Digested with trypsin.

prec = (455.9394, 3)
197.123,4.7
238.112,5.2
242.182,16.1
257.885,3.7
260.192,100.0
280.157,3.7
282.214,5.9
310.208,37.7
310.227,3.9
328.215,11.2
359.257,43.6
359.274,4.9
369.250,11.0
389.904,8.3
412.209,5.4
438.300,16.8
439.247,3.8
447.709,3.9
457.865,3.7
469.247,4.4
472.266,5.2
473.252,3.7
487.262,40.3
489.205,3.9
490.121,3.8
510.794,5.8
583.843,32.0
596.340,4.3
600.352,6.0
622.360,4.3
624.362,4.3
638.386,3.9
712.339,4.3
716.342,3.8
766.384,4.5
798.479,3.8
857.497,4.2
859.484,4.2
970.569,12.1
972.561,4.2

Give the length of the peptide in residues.
It contains 12 residues.

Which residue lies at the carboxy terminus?
Lysine (K)

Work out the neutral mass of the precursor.
The m/z less the proton mass (1.00728), all multiplied by 3, is 1364.796 Da.

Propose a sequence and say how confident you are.
AKPVIEKLPGWK (confidence 99%)

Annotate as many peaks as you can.
487.262 = y4, 583.843 = y10^2, 600.352 = y5, 638.386 = b6, 857.497 = y7, 970.569 = y8

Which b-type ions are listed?
b6.